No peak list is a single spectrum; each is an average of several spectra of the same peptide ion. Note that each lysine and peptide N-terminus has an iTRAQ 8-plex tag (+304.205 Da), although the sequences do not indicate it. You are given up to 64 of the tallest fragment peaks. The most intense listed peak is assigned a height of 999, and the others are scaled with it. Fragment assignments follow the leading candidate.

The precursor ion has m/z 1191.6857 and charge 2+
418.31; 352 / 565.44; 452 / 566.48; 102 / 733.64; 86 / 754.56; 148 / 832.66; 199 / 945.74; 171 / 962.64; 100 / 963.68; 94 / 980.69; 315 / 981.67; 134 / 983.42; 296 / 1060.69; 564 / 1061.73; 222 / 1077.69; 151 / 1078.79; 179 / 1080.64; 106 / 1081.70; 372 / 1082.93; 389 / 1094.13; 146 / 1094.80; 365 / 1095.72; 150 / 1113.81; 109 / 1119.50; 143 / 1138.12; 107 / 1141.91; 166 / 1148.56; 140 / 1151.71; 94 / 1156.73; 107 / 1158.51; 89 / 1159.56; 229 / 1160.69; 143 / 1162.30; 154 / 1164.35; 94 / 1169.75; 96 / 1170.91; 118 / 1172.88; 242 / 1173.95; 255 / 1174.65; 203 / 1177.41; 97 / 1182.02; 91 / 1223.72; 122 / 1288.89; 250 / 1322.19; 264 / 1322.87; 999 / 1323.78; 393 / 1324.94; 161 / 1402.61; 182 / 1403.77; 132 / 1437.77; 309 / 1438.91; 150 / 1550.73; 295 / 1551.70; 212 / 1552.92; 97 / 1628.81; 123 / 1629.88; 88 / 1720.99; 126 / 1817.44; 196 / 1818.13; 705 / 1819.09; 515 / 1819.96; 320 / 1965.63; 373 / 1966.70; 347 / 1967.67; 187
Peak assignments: 754.56 y3 +FKR; 980.69 y5 +PE; 1094.80 y6 +N; 1223.72 y7 +E; 1322.87 y8 +V; 1437.77 y9 +D; 1550.73 y10 +L; 1720.99 y12 +AV; 1818.13 y13 +P; 983.42 y14^2 +F; 418.31 b1 +I; 565.44 b2 +F; 733.64 b4 +PA; 832.66 b5 +V; 945.74 b6 +L; 1060.69 b7 +D; 1159.56 b8 +V; 1288.89 b9 +E; 1402.61 b10 +N; 1628.81 b12 +PE; 962.64 y5-H2O; 1077.69 y6-NH3; 566.48 b2 isotope; 981.67 y5 isotope; 1061.73 b7 isotope; 1095.72 y6 isotope; 1160.69 b8 isotope; 1323.78 y8 isotope; 1403.77 b10 isotope; 1438.91 y9 isotope; 1551.70 y10 isotope; 1629.88 b12 isotope; 1819.09 y13 isotope
Leading candidate: IFPAVLDVENPEFKR
Estimated confidence: confident
Modified residues: only the fixed ones | Chemical formula: C97[13C]14H176N26[15N]2O29 | Intensity explained: 61% | Protein match: Magnesium-protoporphyrin IX monomethyl ester [oxidative] cyclase, chloroplastic (CRD1, Q9M591) | Order not fixed by the main ion series: P11-E12, F13-R15

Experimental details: The sample material stems from Arabidopsis thaliana. Frag. method: CID. Fragment m/z values are accurate only to about 0.5.